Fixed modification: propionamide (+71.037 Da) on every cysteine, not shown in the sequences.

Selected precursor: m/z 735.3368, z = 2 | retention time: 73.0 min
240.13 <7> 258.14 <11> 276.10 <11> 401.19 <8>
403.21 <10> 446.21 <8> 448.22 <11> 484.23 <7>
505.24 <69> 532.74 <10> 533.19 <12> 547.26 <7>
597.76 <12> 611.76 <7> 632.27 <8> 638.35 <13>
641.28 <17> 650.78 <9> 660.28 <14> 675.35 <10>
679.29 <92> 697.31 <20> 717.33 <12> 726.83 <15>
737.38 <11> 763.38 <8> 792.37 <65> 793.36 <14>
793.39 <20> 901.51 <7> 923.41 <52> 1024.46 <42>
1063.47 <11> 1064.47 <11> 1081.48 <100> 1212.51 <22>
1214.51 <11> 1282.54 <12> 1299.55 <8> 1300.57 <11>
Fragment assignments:
- 448.22: y3 +WDK
- 505.24: y4 +G
- 679.29: y5 +C
- 792.37: y6 +I
- 923.41: y7 +M
- 1024.46: y8 +T
- 1081.48: y9 +G
- 1212.51: y10 +M
- 1299.55: y11 +S
- 258.14: b3 +GLS
- 446.21: b5 +MG
- 547.26: b6 +T
- 1063.47: y9-H2O
- 1064.47: y9-NH3
- 597.76: y10-H2O++
- 1282.54: y11-NH3
- 641.28: y11-H2O++
- 240.13: b3-H2O
- 660.28: b7-H2O
- 726.83: precursor-NH3++
- 276.10: SMG internal
Leading candidate: GLSMGTMICGWDK (prob. 99%)
Theoretical neutral mass: 1468.6513 Da; Precursor error: +5.3 ppm; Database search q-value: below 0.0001; From protein: Proteasome subunit beta type-5 (PSMB5, P28074); Location: 153-165; Neutral mass: 1468.659 Da; Order not fixed by the main ion series: G1-L2, W11-K13

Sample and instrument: The sample material stems from Homo sapiens. Recorded for this sample: material: cerebral cortex; clinical group: Alzheimer disease; extract: sarkosyl-insoluble fraction. The proteins had been digested by trypsin. Instrument = timsTOF Pro.